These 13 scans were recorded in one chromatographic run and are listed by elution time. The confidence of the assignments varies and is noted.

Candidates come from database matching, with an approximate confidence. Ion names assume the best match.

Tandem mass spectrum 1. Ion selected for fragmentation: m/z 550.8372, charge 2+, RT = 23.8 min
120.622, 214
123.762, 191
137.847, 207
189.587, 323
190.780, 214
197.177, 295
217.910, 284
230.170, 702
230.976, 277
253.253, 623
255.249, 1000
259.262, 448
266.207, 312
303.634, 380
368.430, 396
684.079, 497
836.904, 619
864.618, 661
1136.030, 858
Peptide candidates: unassigned

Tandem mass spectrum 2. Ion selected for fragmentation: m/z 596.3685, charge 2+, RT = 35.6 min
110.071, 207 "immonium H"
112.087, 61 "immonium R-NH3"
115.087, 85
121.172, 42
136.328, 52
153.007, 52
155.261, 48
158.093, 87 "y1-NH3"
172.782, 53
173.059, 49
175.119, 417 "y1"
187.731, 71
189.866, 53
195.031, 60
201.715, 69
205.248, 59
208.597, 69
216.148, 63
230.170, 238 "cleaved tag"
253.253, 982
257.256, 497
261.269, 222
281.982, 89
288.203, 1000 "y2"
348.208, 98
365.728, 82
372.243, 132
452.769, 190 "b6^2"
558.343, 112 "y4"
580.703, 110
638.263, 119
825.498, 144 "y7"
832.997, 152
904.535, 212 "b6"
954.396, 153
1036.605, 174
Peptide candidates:
1. [+229.1629]-HGPLRNIR, 50%

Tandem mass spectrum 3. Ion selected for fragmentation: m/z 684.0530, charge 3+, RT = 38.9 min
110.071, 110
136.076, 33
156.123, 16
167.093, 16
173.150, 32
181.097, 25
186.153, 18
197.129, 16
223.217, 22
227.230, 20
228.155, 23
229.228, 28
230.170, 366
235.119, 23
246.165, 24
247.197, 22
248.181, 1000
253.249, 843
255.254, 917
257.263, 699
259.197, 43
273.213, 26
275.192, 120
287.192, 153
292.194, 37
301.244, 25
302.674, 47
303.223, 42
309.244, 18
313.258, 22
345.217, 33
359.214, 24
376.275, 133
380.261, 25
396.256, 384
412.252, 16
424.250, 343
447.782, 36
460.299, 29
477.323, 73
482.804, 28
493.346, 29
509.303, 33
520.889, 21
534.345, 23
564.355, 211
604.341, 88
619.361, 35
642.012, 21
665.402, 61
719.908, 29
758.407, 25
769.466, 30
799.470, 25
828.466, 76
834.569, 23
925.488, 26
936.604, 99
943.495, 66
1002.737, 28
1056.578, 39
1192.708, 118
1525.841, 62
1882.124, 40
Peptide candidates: no confident match

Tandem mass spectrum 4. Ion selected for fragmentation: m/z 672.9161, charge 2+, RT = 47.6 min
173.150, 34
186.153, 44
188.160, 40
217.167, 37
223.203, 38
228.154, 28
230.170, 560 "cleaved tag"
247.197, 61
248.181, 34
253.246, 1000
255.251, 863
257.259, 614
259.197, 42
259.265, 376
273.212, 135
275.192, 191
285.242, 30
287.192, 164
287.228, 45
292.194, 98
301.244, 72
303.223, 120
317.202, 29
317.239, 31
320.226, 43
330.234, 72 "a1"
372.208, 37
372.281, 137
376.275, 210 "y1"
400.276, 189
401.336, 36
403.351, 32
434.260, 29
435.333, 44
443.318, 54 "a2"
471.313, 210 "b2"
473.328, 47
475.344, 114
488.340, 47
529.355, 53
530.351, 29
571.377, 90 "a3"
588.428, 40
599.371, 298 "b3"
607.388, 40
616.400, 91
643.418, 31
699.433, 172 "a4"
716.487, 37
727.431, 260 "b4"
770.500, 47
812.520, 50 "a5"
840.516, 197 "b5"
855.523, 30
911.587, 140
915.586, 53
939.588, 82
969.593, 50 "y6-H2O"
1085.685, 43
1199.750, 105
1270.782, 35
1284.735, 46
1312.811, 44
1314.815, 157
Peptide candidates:
1. [+229.1629]-QIQQLEK[+229.1629], 60%

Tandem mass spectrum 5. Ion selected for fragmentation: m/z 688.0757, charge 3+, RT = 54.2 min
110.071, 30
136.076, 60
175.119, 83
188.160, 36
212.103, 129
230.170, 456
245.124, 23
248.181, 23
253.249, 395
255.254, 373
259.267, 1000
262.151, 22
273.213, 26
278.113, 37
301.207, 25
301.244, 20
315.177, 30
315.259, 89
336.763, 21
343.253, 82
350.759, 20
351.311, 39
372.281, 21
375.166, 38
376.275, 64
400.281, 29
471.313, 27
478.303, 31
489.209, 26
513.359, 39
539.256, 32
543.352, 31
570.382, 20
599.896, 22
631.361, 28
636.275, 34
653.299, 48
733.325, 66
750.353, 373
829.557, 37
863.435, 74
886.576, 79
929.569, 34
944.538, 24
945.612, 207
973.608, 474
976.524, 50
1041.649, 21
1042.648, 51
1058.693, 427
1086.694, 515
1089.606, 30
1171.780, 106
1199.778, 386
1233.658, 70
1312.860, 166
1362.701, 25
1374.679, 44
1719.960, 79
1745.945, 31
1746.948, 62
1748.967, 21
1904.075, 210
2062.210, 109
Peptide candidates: not identified

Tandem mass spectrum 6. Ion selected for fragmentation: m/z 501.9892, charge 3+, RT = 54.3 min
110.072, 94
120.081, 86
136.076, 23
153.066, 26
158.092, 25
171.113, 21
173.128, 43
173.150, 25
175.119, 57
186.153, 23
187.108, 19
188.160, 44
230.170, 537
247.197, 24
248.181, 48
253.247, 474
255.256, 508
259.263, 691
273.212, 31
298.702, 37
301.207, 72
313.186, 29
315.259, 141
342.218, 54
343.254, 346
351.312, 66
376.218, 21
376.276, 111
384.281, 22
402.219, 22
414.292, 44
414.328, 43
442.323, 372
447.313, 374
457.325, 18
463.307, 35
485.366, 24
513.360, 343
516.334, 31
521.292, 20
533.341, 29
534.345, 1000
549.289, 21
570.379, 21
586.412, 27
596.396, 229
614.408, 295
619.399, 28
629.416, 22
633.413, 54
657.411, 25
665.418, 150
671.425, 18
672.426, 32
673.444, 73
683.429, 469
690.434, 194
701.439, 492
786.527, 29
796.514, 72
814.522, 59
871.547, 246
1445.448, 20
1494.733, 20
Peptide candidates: none found

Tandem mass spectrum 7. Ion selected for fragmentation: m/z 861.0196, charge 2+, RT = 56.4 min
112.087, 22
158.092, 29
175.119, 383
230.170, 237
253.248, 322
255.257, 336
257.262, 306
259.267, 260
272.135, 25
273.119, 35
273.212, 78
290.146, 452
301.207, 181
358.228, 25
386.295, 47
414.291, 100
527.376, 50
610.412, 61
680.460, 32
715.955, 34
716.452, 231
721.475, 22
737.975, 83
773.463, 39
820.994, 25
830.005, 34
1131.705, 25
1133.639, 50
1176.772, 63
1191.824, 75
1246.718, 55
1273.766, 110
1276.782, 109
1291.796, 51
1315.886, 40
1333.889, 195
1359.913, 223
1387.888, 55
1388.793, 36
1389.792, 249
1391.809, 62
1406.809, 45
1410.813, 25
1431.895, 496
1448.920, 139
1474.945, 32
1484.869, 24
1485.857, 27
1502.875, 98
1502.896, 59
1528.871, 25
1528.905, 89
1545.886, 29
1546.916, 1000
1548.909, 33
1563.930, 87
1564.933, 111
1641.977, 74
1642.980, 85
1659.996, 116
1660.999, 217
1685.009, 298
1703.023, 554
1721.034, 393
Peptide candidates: none found

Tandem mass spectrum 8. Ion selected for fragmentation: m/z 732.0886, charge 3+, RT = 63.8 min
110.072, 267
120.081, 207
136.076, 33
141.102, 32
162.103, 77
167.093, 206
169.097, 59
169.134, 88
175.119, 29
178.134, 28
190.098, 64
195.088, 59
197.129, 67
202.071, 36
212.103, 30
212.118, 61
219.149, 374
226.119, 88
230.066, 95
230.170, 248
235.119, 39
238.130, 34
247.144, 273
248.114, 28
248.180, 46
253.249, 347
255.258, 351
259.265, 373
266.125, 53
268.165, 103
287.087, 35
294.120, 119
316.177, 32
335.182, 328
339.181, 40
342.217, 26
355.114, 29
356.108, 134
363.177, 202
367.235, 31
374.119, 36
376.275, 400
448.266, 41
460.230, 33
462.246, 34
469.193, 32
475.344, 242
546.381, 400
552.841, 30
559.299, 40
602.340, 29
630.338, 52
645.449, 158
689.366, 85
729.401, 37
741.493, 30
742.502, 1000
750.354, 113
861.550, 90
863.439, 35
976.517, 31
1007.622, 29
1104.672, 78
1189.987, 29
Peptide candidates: no peptide assigned

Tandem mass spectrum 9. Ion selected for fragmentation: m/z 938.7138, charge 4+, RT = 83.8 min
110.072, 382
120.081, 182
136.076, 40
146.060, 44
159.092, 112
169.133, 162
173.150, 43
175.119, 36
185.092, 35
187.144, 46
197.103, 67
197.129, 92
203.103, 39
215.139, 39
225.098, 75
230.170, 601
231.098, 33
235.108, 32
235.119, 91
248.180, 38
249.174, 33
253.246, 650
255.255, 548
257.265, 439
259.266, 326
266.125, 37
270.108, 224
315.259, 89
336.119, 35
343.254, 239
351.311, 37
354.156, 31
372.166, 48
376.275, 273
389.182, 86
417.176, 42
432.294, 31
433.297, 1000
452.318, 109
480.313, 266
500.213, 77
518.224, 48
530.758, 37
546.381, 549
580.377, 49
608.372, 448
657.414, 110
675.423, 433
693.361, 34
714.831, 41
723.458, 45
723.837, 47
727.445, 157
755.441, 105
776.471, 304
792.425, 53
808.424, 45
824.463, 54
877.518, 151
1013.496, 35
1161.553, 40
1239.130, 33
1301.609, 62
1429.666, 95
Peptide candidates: unidentified

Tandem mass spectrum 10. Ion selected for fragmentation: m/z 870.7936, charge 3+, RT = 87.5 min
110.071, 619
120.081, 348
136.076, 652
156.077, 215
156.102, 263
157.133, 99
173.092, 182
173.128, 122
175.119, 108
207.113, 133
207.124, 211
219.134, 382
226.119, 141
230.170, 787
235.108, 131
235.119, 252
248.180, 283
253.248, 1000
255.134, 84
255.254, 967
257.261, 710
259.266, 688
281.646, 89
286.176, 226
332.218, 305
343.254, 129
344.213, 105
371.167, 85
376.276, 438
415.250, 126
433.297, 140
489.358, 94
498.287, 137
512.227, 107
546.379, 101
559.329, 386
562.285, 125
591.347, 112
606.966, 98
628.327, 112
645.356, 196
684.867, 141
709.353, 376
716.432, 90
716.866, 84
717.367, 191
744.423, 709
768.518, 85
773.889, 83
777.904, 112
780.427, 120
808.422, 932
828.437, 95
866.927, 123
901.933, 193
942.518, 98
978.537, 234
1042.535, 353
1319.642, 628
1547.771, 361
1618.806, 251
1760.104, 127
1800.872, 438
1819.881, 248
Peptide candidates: not identified

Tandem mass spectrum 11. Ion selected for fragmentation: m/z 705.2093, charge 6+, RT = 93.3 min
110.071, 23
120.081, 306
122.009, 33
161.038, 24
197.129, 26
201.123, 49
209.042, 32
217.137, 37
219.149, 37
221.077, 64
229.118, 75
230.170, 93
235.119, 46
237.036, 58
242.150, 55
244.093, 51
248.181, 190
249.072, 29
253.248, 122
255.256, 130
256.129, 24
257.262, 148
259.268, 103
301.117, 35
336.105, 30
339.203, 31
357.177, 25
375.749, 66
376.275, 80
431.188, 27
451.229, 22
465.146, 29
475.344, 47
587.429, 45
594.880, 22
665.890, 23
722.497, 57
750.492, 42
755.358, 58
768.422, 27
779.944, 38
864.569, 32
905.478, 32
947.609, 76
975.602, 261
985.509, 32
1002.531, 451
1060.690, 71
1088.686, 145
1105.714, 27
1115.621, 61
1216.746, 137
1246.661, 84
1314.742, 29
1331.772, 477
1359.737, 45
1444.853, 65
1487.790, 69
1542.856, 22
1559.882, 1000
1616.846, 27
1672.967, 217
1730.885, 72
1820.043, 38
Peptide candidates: not identified

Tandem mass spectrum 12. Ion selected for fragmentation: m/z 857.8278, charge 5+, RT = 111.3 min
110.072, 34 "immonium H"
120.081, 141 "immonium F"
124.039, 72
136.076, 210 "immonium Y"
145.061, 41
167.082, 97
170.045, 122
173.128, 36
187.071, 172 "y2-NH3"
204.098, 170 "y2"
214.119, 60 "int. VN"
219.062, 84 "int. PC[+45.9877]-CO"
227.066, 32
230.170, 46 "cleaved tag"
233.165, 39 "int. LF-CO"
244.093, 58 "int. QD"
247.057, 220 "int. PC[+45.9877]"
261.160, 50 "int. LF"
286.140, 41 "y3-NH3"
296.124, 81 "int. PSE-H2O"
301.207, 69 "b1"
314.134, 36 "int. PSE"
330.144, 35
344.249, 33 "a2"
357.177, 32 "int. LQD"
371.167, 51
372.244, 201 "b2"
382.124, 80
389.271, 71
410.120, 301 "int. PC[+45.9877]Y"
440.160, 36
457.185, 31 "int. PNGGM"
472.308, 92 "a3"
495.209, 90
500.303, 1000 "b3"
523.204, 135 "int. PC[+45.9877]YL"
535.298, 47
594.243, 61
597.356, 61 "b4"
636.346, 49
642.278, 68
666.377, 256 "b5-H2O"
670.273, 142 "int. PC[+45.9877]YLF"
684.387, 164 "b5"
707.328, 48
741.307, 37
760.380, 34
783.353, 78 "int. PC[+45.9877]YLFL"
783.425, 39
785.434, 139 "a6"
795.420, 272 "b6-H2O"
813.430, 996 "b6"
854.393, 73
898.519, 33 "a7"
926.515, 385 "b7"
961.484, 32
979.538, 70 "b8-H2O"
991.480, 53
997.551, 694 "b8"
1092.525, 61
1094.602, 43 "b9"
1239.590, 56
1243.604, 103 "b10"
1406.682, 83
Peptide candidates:
1. [+229.1629]-AAQPSEIAPC[+45.9877]YLFLASLQDSSYFTGQVLHPNGGMIVNA, 90%

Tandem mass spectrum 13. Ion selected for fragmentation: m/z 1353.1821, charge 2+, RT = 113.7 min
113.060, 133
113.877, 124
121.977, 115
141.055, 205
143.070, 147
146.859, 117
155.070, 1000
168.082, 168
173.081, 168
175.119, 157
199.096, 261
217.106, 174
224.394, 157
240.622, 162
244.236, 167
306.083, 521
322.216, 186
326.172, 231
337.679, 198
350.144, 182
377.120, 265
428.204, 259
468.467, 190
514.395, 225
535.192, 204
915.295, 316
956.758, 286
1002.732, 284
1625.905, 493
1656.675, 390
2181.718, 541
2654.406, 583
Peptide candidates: not identified

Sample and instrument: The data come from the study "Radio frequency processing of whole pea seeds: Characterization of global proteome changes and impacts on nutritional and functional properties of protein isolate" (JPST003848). The sample was sourced from Lathyrus oleraceus subsp. oleraceus. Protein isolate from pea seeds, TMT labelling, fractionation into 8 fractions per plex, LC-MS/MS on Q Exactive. Experimental condition: material: seed protein isolate. enzyme=trypsin. Measured on Q Exactive.